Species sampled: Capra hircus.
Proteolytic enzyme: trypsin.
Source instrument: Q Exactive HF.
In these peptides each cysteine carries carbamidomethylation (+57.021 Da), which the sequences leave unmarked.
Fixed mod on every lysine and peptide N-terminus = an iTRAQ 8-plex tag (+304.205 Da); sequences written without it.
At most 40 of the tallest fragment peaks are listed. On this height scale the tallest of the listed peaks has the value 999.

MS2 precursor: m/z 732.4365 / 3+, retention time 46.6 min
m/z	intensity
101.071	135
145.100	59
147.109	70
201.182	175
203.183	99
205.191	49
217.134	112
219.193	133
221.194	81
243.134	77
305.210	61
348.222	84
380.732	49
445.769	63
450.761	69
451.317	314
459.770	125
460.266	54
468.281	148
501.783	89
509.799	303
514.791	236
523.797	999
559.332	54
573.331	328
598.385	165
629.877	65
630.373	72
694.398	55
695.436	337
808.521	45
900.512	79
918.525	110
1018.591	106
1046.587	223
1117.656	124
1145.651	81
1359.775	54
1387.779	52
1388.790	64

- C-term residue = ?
  Lysine (K)

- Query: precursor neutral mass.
  Result 2194.288 Da; calc: (m/z − 1.00728) × 3.

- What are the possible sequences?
  RVAEGTQVLELPFK (almost certain)

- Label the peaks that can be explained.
  b7²⁺ = 523.797; y3 = 695.436; b8²⁺ = 573.331; y1 = 451.317; b7-H2O²⁺ = 514.791; b7 = 1046.587; y2 = 598.385; immonium Q = 101.071; b6²⁺ = 459.770; a8 = 1117.656; b6 = 918.525; a7 = 1018.591; y3²⁺ = 348.222; b8 = 1145.651; b6-H2O = 900.512; LE internal = 243.134; b9²⁺ M+1 = 630.373; b6-H2O²⁺ = 450.761; b9²⁺ = 629.877; b10 M+1 = 1388.790; tag ion = 305.210; b10²⁺ = 694.398; b10 = 1387.779; b4²⁺ = 380.732; y4 = 808.521